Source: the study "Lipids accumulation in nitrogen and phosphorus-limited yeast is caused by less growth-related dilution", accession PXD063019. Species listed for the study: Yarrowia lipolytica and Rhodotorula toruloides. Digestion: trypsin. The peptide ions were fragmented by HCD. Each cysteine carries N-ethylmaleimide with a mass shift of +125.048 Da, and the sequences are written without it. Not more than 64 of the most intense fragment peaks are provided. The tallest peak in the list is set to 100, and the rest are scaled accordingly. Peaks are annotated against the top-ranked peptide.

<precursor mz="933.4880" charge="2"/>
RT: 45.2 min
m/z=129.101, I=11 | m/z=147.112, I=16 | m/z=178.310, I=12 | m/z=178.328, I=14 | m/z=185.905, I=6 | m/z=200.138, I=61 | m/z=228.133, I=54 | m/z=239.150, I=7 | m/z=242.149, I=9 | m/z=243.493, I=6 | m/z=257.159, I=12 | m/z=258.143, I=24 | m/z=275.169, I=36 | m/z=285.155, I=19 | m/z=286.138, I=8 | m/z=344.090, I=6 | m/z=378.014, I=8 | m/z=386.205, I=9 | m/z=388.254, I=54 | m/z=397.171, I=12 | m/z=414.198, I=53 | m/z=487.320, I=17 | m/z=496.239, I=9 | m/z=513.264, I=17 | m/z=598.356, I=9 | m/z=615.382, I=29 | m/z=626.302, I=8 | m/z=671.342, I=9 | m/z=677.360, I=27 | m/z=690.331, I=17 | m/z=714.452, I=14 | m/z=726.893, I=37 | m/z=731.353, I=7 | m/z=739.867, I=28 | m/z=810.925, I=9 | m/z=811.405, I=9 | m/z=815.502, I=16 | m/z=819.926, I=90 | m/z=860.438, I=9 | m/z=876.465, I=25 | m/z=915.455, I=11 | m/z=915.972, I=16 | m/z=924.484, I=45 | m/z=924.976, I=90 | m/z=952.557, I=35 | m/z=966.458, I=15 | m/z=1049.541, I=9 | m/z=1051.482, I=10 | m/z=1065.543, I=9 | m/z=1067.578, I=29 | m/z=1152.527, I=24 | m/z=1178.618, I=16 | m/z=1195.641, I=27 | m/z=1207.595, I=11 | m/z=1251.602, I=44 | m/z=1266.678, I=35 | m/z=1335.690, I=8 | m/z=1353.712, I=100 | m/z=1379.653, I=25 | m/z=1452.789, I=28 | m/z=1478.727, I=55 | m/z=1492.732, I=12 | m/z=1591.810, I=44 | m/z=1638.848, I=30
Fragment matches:
147.112: y1+
275.169: y2+
388.254: y3+
487.320: y4+
615.382: y5+
714.452: y6+
815.502: y7+
952.557: y8+
1067.578: y9+
1195.641: y10+
1266.678: y11+
1353.712: y12+
677.360: y12++
1452.789: y13+
726.893: y13++
1638.848: y15+
819.926: y15++
876.465: y16++
228.133: b2+
285.155: b3+
414.198: b4+
513.264: b5+
671.342: b7+
1051.482: b10+
1152.527: b11+
1251.602: b12+
626.302: b12++
1379.653: b13+
690.331: b13++
1478.727: b14+
739.867: b14++
1591.810: b15+
860.438: b16++
129.101: y1-H2O+
258.143: y2-NH3+
598.356: y5-NH3+
1178.618: y10-NH3+
1335.690: y12-H2O+
810.925: y15-H2O++
811.405: y15-NH3++
397.171: b4-NH3+
496.239: b5-NH3+
731.353: b14-NH3++
200.138: a2+
257.159: a3+
386.205: a4+
924.484: precursor-H2O++
924.976: precursor-NH3++
242.149: int(LQ)
286.138: int(GEV)
Assignment: NLGEVSAQDHTVQVLQK [0.99]
Mods: none; Formula: C79H132N24O28; Error: -1.5 ppm; Matched intensity: 91%; Cleavages seen: 16 of 16; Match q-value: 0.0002; Precursor neutral mass: 1864.961 Da